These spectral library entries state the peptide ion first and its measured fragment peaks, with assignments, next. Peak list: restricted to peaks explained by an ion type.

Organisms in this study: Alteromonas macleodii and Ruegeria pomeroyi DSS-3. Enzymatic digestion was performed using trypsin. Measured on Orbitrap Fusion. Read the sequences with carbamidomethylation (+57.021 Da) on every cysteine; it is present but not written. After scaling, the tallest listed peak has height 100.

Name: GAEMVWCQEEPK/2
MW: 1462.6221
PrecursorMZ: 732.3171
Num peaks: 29
159.091 15 imm. W
201.087 9 int AE
203.121 10 int MV-CO
226.154 10 y2-H2O
231.116 6 int MV
233.095 6 int EM-CO
244.165 49 y2
258.108 100 b3
261.090 18 int EM
289.096 12 int CQ
347.116 11 int WC
355.197 24 y3-H2O
361.154 8 a4
373.207 7 y3
387.150 10 int QEE
389.148 27 b4
418.138 13 int CQE
460.223 7 a5
475.175 6 int WCQ
488.216 6 b5
502.252 9 y4
547.182 15 int CQEE
604.219 9 int WCQE
613.283 8 y5-NH3
630.308 13 y5
790.339 41 y6
976.418 97 y7
1075.489 42 y8
1206.521 15 y9
Posterior probability: 99%